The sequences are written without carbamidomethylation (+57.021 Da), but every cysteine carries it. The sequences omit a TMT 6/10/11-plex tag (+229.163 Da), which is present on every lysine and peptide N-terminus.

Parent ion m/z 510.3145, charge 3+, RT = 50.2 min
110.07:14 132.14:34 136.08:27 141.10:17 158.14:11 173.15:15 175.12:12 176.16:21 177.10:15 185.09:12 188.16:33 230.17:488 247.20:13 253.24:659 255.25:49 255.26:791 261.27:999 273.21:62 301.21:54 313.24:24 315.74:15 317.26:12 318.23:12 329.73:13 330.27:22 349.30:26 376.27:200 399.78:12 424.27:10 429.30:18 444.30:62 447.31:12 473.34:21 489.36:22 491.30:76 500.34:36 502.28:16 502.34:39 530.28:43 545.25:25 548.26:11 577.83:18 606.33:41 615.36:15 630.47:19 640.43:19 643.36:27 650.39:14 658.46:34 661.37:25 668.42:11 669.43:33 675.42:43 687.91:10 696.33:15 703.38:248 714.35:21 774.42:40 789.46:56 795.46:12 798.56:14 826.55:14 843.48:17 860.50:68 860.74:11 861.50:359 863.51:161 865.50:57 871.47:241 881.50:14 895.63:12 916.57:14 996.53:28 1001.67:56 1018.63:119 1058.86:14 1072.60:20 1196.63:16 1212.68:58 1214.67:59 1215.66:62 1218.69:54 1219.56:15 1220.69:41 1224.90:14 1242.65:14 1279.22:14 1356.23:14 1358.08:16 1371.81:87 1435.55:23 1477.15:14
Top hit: AKPAPDDK, very strong
Modified residues: only the fixed ones
Formula: C60[13C]12H120N13[15N]3O19
Calculated mass: 1527.9229 Da
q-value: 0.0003
Observed mass: 1527.922 Da
Assigned peaks:
230.17 tag ion
703.38 y_4
871.47 y_6
376.27 y_1
491.30 y_2
273.21 a_1
301.21 b_1
606.33 y_3
774.42 y_5
658.46 b_2
630.47 a_2
826.55 b_4
798.56 a_4
329.73 b_2++

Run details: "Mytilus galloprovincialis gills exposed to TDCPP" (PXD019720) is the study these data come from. Source organism: Mytilus galloprovincialis. Conditions of this sample: run type: fraction series; material: gills; mixed conditions: control, solvent control (acetone) and TDCPP 10 µg/L at 7 and 28 days; extract: high pH reversed-phase peptide fraction; fraction: fraction 4. Digestion of the proteins employed trypsin. Analysis was carried out on LTQ Orbitrap Elite.